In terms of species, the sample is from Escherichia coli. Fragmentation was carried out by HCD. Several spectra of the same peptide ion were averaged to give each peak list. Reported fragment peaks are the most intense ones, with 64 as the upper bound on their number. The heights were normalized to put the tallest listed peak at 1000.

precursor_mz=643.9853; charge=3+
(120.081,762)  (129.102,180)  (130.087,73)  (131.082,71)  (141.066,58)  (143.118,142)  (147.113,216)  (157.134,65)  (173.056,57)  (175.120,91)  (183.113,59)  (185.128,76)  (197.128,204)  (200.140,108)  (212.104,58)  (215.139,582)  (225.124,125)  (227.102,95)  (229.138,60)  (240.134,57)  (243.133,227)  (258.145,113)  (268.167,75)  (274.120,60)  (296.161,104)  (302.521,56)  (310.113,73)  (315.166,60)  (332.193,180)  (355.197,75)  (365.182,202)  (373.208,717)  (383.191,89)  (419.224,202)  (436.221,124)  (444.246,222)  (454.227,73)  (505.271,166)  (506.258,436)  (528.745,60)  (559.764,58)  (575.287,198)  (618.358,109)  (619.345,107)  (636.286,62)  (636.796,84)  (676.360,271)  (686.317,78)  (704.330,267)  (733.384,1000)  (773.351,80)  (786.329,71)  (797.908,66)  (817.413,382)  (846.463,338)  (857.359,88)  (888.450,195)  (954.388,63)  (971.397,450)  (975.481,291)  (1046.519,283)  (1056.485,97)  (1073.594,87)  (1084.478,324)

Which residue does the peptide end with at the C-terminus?
Lysine, i.e. K.

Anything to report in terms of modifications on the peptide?
No reportable modification.

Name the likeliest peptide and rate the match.
DGFQSNHAGGILGGISSGQK (prob. 99%)

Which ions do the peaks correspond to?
[(733.384, "y8"), (120.081, "immonium F"), (971.397, "b10"), (506.258, "y5"), (846.463, "y9"), (1084.478, "b11"), (676.360, "y7"), (704.330, "b15-NH3 2+"), (147.113, "y1"), (419.224, "y4"), (332.193, "y3"), (129.102, "y1-H2O"), (258.145, "y2-NH3"), (619.345, "y6"), (1056.485, "a11"), (857.359, "b8"), (1073.594, "y12"), (130.087, "y1-NH3"), (315.166, "y3-NH3"), (173.056, "b2")]